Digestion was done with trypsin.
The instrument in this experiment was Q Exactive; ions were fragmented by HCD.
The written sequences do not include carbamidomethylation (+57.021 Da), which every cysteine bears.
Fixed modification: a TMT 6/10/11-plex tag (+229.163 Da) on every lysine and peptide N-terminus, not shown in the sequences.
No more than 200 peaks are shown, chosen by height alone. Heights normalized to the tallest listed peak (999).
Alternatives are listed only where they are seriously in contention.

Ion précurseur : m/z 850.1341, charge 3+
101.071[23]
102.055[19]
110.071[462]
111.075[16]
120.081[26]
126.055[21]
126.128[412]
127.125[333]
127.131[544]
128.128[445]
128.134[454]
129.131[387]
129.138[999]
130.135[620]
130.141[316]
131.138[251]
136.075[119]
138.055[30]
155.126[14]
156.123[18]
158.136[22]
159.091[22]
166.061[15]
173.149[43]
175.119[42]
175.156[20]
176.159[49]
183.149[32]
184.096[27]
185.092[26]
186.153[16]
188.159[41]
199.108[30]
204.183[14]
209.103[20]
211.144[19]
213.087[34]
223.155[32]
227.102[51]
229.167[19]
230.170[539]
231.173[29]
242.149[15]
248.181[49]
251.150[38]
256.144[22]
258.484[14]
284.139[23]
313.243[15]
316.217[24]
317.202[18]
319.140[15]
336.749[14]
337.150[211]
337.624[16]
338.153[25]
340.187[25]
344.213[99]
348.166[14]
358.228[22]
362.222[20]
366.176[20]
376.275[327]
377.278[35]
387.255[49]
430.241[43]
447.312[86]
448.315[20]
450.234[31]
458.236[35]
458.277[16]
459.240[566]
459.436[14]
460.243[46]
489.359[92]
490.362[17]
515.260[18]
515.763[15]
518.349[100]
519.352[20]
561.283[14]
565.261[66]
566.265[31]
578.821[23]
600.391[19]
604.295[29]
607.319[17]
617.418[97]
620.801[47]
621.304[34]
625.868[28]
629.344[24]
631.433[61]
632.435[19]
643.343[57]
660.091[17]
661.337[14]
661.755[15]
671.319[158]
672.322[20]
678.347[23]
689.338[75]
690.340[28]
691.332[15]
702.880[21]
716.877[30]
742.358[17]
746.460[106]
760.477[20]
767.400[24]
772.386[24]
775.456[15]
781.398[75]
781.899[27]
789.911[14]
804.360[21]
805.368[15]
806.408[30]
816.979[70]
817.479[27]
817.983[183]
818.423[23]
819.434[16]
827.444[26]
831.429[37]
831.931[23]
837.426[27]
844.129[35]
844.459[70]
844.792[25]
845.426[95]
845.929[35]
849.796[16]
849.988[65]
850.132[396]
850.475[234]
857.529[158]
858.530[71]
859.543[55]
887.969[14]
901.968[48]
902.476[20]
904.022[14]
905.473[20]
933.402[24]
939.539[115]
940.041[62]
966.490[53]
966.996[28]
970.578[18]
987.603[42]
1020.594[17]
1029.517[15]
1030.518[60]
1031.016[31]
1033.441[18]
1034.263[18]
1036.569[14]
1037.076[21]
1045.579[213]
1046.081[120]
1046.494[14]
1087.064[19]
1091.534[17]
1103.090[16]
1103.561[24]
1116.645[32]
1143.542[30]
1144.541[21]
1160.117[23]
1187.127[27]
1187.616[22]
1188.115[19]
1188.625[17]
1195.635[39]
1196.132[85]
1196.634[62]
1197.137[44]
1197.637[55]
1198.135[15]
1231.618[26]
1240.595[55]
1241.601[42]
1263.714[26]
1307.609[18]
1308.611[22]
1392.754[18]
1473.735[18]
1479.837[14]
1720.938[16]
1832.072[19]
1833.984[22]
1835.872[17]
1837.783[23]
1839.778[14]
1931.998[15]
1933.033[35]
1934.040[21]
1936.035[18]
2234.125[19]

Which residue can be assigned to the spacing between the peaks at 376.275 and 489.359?
It works out to 113.084, which fits leucine or isoleucine (L/I) (residue mass 113.084).

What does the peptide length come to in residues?
16 residues long.

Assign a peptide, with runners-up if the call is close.
1. NDPDAGKEFEQIEQLK [confident]

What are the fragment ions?
376.28 (y1) | 489.36 (y2) | 617.42 (y3) | 746.46 (y4) | 987.60 (y6) | 1116.65 (y7) | 1263.71 (y8) | 1392.75 (y9) | 904.02 (y11²⁺) | 939.54 (y12²⁺) | 1045.58 (y14²⁺) | 1103.09 (y15²⁺) | 344.21 (b1) | 459.24 (b2) | 671.32 (b4) | 742.36 (b5) | 578.82 (b7²⁺) | 643.34 (b8²⁺) | 716.88 (b9²⁺) | 781.40 (b10²⁺) | 845.43 (b11²⁺) | 901.97 (b12²⁺) | 966.49 (b13²⁺) | 1030.52 (b14²⁺) | 1087.06 (b15²⁺) | 600.39 (y3-NH3) | 970.58 (y6-NH3) | 1036.57 (y14-H2O²⁺) | 1037.08 (y14-NH3²⁺) | 772.39 (b10-H2O²⁺) | 316.22 (a1) | 844.13 (precursor-H2O³⁺) | 844.46 (precursor-NH3³⁺) | 850.13 (precursor³⁺) | 827.44 (int. PDAGKE) | 101.07 (Imm-Q) | 102.06 (Imm-E) | 120.08 (Imm-F) | 230.17 (tag ion) | 126.13 (reporter) | 127.13 (reporter) | 127.13 (reporter) | 128.13 (reporter) | 128.13 (reporter) | 129.13 (reporter) | 129.14 (reporter) | 130.14 (reporter) | 130.14 (reporter) | 131.14 (reporter) | 231.17 (tag ion 13C) | 377.28 (y1 13C) | 460.24 (b2 13C) | 490.36 (y2 13C) | 672.32 (b4 13C) | 781.90 (b10²⁺ 13C) | 844.79 (precursor-NH3³⁺ 13C) | 845.93 (b11²⁺ 13C) | 902.48 (b12²⁺ 13C) | 940.04 (y12²⁺ 13C) | 967.00 (b13²⁺ 13C) | 1031.02 (b14²⁺ 13C) | 1046.08 (y14²⁺ 13C)

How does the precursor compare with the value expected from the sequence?
Compared with the calculated m/z (850.1336), the error amounts to +0.6 ppm.